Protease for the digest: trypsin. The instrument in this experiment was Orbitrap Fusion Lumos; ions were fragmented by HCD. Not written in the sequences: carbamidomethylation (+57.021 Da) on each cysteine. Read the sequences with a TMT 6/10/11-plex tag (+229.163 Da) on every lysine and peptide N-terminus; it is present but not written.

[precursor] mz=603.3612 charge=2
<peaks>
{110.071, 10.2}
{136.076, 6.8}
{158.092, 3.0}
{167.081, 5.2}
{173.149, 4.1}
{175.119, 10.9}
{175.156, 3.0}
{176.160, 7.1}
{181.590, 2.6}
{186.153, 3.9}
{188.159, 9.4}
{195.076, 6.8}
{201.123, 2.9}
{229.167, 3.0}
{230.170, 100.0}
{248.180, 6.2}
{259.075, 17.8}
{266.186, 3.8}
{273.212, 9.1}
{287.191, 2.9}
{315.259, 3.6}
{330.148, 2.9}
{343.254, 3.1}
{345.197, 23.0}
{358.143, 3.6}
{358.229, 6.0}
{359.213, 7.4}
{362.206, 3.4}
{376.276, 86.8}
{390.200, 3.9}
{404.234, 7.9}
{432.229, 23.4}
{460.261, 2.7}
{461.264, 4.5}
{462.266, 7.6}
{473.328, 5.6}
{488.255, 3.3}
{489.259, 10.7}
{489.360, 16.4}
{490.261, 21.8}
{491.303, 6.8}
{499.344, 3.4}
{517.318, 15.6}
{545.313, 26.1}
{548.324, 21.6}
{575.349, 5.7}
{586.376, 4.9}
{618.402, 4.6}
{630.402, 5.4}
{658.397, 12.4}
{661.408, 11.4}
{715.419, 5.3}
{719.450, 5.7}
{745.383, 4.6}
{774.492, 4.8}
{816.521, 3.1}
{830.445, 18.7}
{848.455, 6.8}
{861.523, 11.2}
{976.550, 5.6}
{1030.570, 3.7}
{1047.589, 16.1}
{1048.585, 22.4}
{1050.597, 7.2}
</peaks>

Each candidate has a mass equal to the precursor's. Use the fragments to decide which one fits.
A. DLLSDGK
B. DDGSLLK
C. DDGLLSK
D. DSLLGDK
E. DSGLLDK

D, namely DSLLGDK. Matched ions (b and y): 6 for A, 5 for B, 4 for C, 12 for D and 9 for E.

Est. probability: 85%
Runners-up: DSLIGDK - 15%
Assigned peaks (best match): y1 at 376.276, y2 at 491.303, y3 at 548.324, y4 at 661.408, y5 at 774.492, y6 at 861.523, b1 at 345.197, b2 at 432.229, b3 at 545.313, b4 at 658.397, b5 at 715.419, b6 at 830.445, a2 at 404.234, a3 at 517.318, a4 at 630.402, tag ion at 230.170